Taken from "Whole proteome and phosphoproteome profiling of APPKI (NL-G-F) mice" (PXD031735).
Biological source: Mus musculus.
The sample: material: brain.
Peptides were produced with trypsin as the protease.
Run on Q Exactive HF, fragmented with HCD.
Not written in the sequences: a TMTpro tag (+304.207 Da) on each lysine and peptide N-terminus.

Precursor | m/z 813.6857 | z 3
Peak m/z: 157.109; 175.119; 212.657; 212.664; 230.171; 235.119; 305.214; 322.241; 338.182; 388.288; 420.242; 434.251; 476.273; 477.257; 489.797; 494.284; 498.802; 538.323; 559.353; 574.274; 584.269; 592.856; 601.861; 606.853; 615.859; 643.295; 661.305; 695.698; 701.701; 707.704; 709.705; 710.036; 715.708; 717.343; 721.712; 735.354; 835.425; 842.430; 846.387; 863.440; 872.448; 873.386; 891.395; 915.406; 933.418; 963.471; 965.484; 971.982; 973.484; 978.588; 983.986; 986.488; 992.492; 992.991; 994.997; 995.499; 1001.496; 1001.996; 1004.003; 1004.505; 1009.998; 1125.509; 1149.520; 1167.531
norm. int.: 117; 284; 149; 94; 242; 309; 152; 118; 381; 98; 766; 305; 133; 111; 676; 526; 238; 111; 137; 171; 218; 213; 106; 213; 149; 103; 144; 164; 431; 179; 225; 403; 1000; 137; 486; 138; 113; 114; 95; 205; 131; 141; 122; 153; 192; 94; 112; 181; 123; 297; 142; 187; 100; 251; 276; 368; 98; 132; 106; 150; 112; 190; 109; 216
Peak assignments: no assignments
Sequence: no reliable match
Neutral mass: 2438.035 Da